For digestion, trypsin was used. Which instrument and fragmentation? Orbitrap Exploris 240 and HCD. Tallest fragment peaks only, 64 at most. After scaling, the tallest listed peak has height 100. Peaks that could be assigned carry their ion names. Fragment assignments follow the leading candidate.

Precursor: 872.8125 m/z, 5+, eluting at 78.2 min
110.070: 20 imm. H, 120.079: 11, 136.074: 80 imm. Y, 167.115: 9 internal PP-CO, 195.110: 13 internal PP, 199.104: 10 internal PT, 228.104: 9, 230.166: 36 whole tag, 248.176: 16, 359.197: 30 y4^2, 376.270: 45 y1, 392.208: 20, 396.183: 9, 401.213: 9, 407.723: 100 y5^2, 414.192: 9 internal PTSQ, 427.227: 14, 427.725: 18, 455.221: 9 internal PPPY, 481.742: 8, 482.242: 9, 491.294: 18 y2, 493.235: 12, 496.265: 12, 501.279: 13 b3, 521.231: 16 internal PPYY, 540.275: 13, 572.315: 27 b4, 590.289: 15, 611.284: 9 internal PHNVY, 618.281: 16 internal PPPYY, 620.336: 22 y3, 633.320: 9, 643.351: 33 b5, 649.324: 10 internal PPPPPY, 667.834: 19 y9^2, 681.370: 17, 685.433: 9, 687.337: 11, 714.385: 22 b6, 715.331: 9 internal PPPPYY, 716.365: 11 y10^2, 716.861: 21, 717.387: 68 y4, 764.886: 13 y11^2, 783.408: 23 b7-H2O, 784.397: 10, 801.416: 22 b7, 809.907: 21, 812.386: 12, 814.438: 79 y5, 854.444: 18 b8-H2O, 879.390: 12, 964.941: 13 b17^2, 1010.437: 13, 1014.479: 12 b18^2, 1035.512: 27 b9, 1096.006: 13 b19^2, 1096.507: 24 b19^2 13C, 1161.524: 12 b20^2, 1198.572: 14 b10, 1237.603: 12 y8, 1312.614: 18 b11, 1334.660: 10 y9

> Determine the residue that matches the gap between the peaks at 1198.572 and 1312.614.
The distance between the peaks is 114.042, which fits the residue mass of asparagine (N), 114.043.

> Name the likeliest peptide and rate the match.
[TMT6plex]-AAEAAASAYYNPGNPHNVYMPTSQPPPPPYYPPEDK[TMT6plex]
Probability correct: 0.99

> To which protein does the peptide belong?
WW domain-binding protein 2 (Wbp2, P97765), residues 223 to 258.

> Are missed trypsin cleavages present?
No missed sites.

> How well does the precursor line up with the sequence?
Against the calculated m/z of 872.8270, the error is -16.7 ppm.

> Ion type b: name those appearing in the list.
b3, b4, b5, b6, b7, b9, b10, b11, b17, b18, b19 and b20.